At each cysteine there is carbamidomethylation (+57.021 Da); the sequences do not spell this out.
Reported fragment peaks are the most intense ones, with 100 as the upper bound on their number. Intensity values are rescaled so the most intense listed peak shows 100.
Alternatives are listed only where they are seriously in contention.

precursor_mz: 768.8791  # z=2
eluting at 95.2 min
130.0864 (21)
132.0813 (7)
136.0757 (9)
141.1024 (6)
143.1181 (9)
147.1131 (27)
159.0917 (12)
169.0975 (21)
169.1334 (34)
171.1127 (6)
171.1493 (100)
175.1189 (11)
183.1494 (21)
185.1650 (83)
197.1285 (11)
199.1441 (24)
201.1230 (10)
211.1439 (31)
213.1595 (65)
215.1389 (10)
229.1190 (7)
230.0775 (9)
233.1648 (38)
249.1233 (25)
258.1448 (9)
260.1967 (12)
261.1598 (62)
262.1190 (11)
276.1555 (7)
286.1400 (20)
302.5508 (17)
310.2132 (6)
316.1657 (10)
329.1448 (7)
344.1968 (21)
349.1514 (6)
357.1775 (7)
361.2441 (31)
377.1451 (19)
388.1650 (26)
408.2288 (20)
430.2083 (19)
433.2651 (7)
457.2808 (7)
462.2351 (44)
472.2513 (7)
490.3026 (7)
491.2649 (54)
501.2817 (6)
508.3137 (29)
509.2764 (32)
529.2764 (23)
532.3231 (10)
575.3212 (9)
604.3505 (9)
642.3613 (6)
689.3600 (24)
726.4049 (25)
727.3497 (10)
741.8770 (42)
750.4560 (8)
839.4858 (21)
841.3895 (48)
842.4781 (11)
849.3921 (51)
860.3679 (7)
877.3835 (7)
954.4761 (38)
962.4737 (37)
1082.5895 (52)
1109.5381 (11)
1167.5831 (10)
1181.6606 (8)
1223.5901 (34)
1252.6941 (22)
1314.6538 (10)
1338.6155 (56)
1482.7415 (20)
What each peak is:
130.0864 y1-17
147.1131 y1
159.0917 imm. W
171.1493 a2
199.1441 b2
230.0775 DGG internal
258.1448 y2-18
262.1190 GGF internal
276.1555 y2
329.1448 VDGG internal
377.1451 DGGF internal
388.1650 LCN internal
462.2351 y3
575.3212 y4
689.3600 y5
849.3921 y6
962.4737 y7
1109.5381 y8
1223.5901 y10
1338.6155 y11
Candidate sequences:
1. VVDGGFLCNLWEK (0.99)
Theoretical neutral mass: 1535.7443 Da; Cleavages seen: 10 of 12; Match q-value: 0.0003; Protein's organism: Cajanus cajan; Observed mass: 1535.744 Da

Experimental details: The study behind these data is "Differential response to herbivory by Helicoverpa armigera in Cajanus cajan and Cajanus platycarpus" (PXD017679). Sample source (organism): Cajanus cajan. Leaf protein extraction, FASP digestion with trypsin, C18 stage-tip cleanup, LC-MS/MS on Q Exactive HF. Conditions of this sample: material: leaf. Proteolysis was carried out with trypsin. Measured on Q Exactive HF.